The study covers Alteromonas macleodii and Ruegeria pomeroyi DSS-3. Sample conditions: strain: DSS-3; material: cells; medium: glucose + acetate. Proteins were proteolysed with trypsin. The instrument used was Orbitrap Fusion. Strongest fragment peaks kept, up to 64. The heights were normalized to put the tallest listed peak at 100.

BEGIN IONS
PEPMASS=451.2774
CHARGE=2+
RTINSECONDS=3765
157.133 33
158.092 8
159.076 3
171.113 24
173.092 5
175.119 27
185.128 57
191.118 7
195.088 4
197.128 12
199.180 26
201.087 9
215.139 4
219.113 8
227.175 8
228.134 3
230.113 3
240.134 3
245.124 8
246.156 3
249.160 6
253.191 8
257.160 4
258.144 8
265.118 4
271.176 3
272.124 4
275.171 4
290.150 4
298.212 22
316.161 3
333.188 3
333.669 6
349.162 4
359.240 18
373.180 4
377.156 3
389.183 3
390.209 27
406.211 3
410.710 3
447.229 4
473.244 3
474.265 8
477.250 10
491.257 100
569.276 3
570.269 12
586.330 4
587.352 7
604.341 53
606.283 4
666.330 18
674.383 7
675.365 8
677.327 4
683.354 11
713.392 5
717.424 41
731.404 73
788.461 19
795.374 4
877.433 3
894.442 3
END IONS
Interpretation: LALITGASR
Estimated confidence: 99%
Elemental formula: C39H72N12O12 | Monoisotopic mass: 900.5393 Da | Bonds covered: 7 of 8 | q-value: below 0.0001 | Source protein: Oxidoreductase, short-chain dehydrogenase/reductase family (SPO2679, Q5LQ17) | Precursor neutral mass: 900.540 Da | Stretches of unproven order: A7-S8
Ions assigned:
y1 175.119
y3 333.188
y4 390.209
y5 491.257
y6 604.341
y7 717.424
y8 788.461
b2 185.128
b3 298.212
y1-NH3 158.092
y2-NH3 245.124
y3-NH3 316.161
y4-NH3 373.180
y5-H2O 473.244
y6-H2O 586.330
a2 157.133
int TG 159.076
int IT-H2O 197.128
int LI-CO 199.180
int IT 215.139
int LI 227.175
int TGA 230.113